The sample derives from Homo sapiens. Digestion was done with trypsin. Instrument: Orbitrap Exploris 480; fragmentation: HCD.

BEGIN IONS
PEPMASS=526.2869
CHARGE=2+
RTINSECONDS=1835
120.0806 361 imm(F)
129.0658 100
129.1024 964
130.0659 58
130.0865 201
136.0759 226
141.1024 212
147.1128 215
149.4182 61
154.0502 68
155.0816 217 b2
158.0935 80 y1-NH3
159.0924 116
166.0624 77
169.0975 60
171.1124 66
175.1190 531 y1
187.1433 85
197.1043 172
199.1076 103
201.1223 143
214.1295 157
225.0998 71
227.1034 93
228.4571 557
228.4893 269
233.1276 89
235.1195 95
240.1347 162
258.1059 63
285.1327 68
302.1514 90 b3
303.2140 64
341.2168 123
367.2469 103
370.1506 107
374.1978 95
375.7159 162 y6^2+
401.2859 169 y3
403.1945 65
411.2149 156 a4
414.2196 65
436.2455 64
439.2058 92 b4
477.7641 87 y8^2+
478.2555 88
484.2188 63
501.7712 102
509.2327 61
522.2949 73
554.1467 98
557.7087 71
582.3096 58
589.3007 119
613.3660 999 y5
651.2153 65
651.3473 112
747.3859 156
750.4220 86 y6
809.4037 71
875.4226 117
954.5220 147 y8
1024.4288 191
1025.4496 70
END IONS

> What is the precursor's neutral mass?
The expression (m/z − 1.00728) × 2 evaluates to 1050.559 Da.

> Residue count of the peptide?
9 amino acid residues.

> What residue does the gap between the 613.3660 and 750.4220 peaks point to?
The peaks are 137.0560 apart, matching histidine (H) with residue mass 137.0589.

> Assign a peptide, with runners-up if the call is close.
PGFHPDLLR [firm]

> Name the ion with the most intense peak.
The ion at m/z 613.3660 is y5, corresponding to the last 5 residues (PDLLR), charge 1+.

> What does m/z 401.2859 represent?
The peak at m/z 401.2859 is assigned to y3, which represents the last 3 residues (LLR), charge 1+.

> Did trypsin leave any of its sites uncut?
Zero.

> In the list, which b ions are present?
b2, b3 and b4.